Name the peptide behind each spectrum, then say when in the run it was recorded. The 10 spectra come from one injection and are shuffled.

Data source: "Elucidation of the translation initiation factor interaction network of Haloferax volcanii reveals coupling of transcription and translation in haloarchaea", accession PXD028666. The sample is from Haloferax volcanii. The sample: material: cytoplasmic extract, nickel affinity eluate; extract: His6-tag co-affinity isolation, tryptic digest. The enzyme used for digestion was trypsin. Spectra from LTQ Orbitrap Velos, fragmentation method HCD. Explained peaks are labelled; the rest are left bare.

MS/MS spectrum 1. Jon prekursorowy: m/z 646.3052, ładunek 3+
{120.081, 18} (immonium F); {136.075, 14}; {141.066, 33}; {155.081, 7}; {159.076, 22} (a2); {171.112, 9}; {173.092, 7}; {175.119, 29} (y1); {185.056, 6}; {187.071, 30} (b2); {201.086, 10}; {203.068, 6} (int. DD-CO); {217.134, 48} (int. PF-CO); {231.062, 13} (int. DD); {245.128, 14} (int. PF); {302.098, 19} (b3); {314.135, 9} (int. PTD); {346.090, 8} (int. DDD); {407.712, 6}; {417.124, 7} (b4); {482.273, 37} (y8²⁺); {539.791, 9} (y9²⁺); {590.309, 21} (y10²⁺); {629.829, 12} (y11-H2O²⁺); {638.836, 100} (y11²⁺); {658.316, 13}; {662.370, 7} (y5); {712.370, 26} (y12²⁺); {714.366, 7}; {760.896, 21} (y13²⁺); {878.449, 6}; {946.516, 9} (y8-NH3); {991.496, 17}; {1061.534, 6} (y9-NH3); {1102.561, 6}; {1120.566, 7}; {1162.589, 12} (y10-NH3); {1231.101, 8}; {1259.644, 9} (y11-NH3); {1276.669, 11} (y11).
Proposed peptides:
#1 ADDDPFPTDTSLSFPRR (0.99)
RT (min): 84.4

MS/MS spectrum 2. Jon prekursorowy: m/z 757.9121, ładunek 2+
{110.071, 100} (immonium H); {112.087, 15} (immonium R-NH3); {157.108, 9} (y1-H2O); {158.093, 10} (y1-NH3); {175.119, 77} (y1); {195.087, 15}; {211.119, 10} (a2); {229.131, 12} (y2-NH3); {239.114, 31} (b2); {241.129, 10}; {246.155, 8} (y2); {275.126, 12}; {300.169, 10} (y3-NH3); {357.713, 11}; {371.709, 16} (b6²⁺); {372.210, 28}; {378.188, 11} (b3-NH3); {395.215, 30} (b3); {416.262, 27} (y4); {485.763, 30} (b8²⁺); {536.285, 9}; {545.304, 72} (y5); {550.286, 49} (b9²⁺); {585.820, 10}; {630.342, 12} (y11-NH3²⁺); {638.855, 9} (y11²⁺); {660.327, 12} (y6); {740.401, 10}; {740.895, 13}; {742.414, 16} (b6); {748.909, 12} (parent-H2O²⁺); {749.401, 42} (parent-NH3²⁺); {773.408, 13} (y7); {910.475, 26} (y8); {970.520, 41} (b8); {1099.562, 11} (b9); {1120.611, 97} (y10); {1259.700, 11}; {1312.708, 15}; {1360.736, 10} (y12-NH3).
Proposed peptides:
#1 HTRPIHIDEVAAR (0.99)
RT (min): 23.3

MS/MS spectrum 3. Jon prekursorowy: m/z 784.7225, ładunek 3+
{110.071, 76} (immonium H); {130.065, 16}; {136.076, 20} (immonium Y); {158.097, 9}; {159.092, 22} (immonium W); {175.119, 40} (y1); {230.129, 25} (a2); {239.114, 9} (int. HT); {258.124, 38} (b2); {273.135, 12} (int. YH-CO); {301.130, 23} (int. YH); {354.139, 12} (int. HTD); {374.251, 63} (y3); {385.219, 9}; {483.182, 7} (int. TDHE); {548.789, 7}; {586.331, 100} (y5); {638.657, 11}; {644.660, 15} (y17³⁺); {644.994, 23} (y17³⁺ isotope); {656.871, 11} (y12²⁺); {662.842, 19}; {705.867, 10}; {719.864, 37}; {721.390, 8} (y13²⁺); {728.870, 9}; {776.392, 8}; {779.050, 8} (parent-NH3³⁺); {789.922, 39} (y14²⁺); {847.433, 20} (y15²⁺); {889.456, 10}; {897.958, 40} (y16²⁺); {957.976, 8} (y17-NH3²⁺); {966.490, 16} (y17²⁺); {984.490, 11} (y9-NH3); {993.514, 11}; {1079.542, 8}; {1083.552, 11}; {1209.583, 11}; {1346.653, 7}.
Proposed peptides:
#1 WAYHTDHEVIVGSRDPDKAR (0.99)
RT (min): 36.4

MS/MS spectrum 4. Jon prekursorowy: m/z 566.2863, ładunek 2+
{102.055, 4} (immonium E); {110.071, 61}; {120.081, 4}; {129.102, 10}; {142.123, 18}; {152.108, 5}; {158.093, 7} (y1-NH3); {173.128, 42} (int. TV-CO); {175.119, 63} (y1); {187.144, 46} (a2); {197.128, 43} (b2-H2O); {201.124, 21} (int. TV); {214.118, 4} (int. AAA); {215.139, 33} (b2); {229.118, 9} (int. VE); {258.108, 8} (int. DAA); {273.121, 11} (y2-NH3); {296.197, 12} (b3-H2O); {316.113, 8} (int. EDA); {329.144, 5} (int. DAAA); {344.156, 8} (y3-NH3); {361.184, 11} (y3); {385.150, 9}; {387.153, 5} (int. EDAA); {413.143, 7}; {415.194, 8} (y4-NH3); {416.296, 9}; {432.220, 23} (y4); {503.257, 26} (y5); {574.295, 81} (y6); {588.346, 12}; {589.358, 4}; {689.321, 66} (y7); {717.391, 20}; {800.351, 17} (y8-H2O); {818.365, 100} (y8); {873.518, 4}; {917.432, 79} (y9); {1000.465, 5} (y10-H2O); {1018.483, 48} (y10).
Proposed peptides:
#1 ITVEDAAAADR (0.99)
RT (min): 37.9

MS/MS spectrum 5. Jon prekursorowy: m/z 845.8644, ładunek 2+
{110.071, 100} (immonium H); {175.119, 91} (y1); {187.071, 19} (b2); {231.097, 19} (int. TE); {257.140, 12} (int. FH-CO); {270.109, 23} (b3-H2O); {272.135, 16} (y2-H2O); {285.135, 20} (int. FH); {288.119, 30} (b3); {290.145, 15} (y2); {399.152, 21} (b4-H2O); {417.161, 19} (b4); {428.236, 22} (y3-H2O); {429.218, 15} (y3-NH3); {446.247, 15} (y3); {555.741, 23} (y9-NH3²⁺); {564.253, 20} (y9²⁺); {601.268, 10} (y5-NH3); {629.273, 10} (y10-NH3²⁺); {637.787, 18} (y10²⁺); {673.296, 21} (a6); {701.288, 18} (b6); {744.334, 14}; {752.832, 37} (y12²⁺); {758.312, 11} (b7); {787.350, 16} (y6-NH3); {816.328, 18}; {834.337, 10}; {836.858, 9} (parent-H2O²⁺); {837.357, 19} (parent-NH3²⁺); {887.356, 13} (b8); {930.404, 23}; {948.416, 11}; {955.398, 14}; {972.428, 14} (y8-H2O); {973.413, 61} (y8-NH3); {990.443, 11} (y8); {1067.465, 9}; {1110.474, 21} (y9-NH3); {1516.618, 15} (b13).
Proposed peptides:
#1 ADTEFHGEWGDRDR (0.99)
RT (min): 34.5

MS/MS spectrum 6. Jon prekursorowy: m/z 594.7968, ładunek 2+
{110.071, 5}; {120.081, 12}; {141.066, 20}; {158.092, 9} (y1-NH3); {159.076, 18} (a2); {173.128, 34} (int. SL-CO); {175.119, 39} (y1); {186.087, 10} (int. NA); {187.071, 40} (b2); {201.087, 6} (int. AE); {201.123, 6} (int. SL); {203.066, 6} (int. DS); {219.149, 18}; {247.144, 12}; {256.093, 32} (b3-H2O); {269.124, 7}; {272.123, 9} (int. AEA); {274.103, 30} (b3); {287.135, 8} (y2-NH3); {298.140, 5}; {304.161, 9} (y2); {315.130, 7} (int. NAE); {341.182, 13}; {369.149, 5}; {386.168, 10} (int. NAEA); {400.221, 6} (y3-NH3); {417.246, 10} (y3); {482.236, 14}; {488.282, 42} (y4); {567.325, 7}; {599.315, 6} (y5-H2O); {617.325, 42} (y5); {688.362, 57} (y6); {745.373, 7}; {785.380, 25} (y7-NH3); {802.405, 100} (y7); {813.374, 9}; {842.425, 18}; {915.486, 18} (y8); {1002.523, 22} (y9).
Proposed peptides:
#1 ADSLNAEALER (0.99)
RT (min): 47.9

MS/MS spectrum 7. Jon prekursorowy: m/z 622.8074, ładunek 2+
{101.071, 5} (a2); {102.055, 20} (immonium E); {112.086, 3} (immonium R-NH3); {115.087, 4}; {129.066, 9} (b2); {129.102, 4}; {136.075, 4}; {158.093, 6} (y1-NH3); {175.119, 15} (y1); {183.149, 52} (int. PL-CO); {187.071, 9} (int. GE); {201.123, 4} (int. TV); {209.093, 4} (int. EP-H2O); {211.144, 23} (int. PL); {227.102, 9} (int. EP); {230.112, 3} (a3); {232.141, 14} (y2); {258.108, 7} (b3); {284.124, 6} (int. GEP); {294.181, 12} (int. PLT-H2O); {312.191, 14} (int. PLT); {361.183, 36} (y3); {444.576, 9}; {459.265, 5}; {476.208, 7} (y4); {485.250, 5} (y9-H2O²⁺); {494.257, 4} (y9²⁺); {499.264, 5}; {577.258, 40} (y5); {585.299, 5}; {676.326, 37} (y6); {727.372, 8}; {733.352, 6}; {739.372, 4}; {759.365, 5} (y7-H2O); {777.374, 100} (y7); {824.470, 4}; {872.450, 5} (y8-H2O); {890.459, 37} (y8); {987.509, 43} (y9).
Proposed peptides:
#1 AGEPLTVTDEGR (0.99)
RT (min): 60.8

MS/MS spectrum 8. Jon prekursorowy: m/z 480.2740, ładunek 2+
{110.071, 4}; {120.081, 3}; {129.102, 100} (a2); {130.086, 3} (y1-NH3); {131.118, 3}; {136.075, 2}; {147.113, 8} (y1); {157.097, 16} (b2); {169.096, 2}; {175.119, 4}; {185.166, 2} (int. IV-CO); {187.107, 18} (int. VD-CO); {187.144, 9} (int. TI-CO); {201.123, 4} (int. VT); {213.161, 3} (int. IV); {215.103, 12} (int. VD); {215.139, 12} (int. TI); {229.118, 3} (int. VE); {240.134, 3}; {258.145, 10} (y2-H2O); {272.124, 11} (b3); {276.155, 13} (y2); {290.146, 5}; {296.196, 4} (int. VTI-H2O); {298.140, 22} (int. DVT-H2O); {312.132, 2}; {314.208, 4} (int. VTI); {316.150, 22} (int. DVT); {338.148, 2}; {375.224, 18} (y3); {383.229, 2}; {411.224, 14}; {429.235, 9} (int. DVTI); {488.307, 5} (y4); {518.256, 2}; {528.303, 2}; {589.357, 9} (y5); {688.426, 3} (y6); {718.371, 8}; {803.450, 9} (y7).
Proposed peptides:
#1 GVDVTIVEK (0.99)
RT (min): 53.1

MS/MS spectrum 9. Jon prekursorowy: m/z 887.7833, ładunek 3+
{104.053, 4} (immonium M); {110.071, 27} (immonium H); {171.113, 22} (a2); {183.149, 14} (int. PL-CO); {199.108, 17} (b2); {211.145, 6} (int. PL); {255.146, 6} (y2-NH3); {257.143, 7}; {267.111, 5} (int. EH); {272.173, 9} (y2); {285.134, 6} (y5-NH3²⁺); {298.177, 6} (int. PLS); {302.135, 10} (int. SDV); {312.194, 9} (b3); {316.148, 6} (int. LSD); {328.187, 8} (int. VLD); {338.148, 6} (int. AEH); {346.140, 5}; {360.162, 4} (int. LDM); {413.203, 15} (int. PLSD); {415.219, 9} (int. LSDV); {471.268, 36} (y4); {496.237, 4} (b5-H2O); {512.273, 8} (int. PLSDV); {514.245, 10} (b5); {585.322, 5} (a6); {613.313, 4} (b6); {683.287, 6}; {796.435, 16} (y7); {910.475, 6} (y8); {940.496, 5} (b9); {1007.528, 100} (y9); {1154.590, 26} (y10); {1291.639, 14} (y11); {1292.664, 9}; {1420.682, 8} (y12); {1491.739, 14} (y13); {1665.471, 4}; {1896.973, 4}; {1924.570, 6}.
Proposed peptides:
#1 TPLSDVVLDMVAEHFPNPLDAQPR (0.99)
RT (min): 138.9

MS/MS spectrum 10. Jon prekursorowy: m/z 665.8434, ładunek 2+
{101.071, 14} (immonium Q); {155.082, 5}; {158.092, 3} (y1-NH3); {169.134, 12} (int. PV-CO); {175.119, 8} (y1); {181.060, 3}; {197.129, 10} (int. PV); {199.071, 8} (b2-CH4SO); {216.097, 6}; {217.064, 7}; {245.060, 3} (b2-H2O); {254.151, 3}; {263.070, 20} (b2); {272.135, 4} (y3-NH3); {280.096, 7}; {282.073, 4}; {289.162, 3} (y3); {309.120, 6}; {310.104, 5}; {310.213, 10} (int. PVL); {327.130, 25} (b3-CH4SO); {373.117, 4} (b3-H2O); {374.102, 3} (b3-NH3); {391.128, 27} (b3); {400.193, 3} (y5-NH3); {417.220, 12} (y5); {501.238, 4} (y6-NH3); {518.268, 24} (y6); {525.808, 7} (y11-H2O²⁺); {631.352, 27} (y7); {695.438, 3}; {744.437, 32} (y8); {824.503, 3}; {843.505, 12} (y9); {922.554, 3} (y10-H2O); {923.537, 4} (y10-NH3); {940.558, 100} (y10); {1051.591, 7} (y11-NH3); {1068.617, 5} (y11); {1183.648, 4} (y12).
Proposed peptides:
#1 M(ox)DQPVLLTGAGGR (0.99)
RT (min): 56.2